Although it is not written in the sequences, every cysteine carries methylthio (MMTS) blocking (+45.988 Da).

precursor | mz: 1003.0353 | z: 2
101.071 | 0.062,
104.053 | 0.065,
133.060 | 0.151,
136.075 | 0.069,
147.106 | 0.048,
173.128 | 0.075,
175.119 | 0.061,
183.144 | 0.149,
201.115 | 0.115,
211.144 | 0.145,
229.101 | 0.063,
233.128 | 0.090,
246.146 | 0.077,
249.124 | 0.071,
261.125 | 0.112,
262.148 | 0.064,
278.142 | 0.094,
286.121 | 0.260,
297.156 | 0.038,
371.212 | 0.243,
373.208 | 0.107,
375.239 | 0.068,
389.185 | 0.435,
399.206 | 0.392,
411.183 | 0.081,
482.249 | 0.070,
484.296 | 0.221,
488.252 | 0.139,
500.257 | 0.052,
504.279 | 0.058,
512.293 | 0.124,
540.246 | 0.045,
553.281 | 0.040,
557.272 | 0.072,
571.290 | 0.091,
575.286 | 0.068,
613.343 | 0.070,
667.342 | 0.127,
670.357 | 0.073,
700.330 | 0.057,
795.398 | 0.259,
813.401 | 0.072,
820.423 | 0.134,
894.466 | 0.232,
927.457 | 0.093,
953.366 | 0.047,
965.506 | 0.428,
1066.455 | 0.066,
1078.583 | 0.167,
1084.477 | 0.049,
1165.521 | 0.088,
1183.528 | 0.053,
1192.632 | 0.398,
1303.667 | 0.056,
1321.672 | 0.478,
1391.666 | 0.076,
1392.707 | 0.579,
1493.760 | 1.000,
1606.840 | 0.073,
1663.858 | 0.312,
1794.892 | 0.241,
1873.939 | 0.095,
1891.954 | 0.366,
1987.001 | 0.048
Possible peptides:
* LPMGITAENLAVQYEISR (60%)
* IPMGITAENLAVQYEISR (30%)
The sequence fits with Ile and with Leu.
Observed mass: 2004.056 Da
Interpreted peaks (first sequence): y13 at 1493.760; y12 at 1392.707; y11 at 1321.672; y8 at 965.506; y10 at 1192.632; b4 at 399.206; y17 at 1891.954; y15 at 1663.858; PMG internal at 286.121; y6 at 795.398; a4 at 371.212; y16 at 1794.892; y7 at 894.466; a5 at 484.296; y9 at 1078.583; b2 at 211.144; y5 at 667.342; b5 at 512.293; y17-H2O at 1873.939; b9 at 927.457; PMGITA internal at 571.290; y14 at 1606.840; b6 at 613.343; immonium Y at 136.075; y3 at 375.239; immonium M at 104.053; y2 at 262.148; PM internal at 229.101; immonium Q at 101.071; y1 at 175.119; y4 at 504.279; y11-H2O at 1303.667

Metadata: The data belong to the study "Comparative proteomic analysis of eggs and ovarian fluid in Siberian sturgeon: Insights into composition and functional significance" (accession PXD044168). This one is from Acipenser baerii. Digestion: trypsin. The instrument used was Orbitrap Exploris 480.